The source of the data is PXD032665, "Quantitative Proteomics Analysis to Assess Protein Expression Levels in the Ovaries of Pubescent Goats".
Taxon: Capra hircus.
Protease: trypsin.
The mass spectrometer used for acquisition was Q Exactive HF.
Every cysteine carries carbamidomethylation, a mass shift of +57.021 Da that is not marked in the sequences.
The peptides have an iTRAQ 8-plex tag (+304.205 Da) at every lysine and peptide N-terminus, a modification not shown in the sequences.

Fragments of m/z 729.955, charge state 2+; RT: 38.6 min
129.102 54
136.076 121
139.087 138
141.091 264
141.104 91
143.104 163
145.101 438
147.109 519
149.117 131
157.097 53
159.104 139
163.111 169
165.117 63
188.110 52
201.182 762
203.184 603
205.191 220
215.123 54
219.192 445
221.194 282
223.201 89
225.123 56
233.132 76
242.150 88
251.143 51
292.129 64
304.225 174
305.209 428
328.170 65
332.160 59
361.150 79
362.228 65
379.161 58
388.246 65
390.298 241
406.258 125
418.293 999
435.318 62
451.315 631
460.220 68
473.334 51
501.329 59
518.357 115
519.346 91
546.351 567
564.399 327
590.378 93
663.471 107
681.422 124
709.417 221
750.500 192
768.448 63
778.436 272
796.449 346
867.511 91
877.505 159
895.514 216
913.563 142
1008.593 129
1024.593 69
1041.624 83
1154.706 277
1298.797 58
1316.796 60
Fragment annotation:
451.315 → y1 +K
564.399 → y2 +I
663.471 → y3 +V
750.500 → y4 +S
913.563 → y5 +Y
1041.624 → y6 +Q
418.293 → b1 +I
546.351 → b2 +Q
709.417 → b3 +Y
796.449 → b4 +S
895.514 → b5 +V
1008.593 → b6 +I
1024.593 → y6-NH3
778.436 → b4-H2O
877.505 → b5-H2O
390.298 → a1
518.357 → a2
681.422 → a3
768.448 → a4
292.129 → int(QY)
361.150 → int(QYS-H2O)
379.161 → int(QYS)
136.076 → Y immonium
305.209 → cleaved tag
Best match: IQYSVIK, probability 99%
PTMs: only the fixed ones
Elemental formula: C54[13C]14H115N15[15N]2O17
Matched intensity: 47%
Bonds covered: 6 of 6
Precursor neutral mass: 1457.895 Da
Order not fixed by the main ion series: none